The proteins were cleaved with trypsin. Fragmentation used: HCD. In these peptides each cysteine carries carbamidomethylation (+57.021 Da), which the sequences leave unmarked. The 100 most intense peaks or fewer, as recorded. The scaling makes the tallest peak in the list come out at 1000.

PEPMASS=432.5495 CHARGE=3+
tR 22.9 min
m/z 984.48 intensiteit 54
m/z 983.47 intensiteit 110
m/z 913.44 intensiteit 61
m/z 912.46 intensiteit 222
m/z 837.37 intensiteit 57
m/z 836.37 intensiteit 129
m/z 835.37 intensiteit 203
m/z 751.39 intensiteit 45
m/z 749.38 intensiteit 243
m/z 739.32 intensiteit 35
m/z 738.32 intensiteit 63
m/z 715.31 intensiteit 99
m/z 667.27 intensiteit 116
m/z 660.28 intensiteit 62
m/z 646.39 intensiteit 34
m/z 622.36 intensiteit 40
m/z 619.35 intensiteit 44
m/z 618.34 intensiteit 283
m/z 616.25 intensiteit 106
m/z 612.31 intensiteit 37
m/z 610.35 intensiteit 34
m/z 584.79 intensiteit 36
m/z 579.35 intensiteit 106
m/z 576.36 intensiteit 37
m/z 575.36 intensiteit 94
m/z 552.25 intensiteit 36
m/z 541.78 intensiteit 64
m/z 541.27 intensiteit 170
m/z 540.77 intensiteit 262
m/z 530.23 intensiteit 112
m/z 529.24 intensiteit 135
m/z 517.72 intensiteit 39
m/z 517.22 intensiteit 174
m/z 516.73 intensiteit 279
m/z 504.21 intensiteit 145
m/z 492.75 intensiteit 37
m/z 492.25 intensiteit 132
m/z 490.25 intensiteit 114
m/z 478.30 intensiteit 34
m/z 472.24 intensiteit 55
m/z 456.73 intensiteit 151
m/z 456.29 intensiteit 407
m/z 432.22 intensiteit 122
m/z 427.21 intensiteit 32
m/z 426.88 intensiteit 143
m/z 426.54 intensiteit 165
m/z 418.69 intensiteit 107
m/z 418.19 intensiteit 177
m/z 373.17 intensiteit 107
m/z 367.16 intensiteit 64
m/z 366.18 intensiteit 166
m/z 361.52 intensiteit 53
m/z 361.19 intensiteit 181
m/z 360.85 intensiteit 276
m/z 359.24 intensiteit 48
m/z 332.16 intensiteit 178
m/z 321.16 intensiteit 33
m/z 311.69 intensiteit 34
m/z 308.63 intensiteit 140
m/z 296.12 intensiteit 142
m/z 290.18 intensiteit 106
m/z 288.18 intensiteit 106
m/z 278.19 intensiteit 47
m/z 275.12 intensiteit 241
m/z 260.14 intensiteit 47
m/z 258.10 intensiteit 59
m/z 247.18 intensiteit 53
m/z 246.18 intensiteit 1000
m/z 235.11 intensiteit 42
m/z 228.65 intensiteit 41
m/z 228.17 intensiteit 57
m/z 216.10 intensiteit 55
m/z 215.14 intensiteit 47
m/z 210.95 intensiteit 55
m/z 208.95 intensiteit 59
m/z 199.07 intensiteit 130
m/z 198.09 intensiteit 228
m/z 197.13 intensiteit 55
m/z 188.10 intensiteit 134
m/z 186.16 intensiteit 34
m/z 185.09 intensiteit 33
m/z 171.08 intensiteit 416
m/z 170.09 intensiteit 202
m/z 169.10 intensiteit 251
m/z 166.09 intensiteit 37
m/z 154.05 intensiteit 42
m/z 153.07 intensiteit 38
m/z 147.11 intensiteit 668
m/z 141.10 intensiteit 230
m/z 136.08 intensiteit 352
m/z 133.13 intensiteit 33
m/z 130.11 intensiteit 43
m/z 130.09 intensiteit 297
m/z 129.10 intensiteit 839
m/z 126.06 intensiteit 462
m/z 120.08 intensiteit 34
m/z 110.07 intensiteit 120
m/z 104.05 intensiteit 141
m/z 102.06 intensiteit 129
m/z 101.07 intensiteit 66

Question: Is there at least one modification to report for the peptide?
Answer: No modification to report.

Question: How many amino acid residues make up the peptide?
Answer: It has 11 residues.

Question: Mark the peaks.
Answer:
m/z 147.11: y1
m/z 246.18: y2
m/z 490.25: y4
m/z 618.34: y5
m/z 749.38: y6
m/z 912.46: y7
m/z 456.73: y7^2
m/z 492.25: y8^2
m/z 540.77: y9^2
m/z 360.85: y9^3
m/z 216.10: b2
m/z 129.10: y1-H2O
m/z 130.09: y1-NH3
m/z 228.17: y2-H2O
m/z 472.24: y4-H2O
m/z 198.09: b2-H2O
m/z 199.07: b2-NH3
m/z 296.12: b3-NH3
m/z 366.18: b4-H2O
m/z 367.16: b4-NH3
m/z 529.24: b5-H2O
m/z 530.23: b5-NH3
m/z 660.28: b6-H2O
m/z 516.73: b9-H2O^2
m/z 101.07: a1
m/z 188.10: a2
m/z 426.54: p-H2O^3
m/z 141.10: int. PA-CO
m/z 169.10: int. PA
m/z 185.09: int. SP
m/z 235.11: int. AY
m/z 260.14: int. MK
m/z 332.16: int. PAY
m/z 373.17: int. KED
m/z 504.21: int. MKED
m/z 102.06: E immonium
m/z 104.05: M immonium
m/z 136.08: Y immonium
m/z 130.11: y1-H2O 13C
m/z 247.18: y2 13C
m/z 361.19: y9^3 13C
m/z 361.52: y9^3 13C2
m/z 426.88: p-H2O^3 13C
m/z 427.21: p-H2O^3 13C2
m/z 492.75: y8^2 13C
m/z 517.22: b9-H2O^2 13C
m/z 517.72: b9-H2O^2 13C2
m/z 541.27: y9^2 13C
m/z 541.78: y9^2 13C2
m/z 619.35: y5 13C

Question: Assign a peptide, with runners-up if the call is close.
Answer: QSPAYMKEDVK
Chance of being right: 0.99